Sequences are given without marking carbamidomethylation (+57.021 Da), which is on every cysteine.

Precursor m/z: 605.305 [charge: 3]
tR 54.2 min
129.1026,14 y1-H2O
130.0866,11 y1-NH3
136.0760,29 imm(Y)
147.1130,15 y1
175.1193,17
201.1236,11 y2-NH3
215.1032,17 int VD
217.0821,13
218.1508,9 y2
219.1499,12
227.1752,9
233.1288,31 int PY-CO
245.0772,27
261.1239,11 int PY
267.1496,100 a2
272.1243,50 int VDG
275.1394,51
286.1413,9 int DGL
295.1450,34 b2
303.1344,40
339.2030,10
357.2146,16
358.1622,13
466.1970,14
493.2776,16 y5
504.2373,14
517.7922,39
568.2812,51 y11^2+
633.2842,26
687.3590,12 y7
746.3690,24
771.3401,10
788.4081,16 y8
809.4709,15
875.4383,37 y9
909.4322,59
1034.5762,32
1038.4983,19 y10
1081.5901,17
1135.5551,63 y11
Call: FFVDGLPYSTGHGAFAK
Match confidence: 0.99
Modified residues: none
Formula: C87H120N20O23
Calculated mass: 1812.8835 Da
Share of listed intensity explained: 55%
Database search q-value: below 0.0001
Precursor neutral mass: 1812.893 Da

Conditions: Digested with trypsin. Fragmented by HCD.